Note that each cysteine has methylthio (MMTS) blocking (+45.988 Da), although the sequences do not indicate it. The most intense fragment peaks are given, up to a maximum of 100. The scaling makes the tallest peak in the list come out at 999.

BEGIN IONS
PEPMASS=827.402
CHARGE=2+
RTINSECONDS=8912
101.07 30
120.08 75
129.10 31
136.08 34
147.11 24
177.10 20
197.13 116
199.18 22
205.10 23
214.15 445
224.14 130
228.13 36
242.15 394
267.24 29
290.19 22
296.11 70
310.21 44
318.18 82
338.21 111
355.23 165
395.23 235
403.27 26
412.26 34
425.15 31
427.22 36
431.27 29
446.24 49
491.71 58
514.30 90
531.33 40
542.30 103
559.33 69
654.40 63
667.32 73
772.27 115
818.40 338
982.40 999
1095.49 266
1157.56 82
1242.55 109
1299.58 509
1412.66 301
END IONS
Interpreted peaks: y1 147.11, y2 296.11, y3 425.15, y6 772.27, y8 982.40, y8++ 491.71, y9 1095.49, y10 1242.55, y11 1299.58, y12 1412.66, b2 242.15, b3 355.23, b4 412.26, b5 559.33, y1-H2O 129.10, b2-H2O 224.14, b3-NH3 338.21, b4-NH3 395.23, b5-NH3 542.30, b6-H2O 654.40, a1 101.07, a2 214.15, a5 531.33, p-H2O++ 818.40, int. GF-CO 177.10, int. GF 205.10, int. IGF 318.18, int. PLSE 427.22, int. LIGF 431.27, immonium F 120.08
Putative peptide: QLIGFLPLSEMECK - 90%
Molecular formula: C73H120N16O21S3
Calculated mass: 1652.7976 Da
Share of listed intensity explained: 89%
Precursor neutral mass: 1652.789 Da

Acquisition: Sample from Heligmosomoides polygyrus bakeri. Recorded for this sample: material: excretory-secretory products; time: L4 stage (6 days post infection). The proteins underwent trypsin digestion. Recorded on LTQ Orbitrap Elite.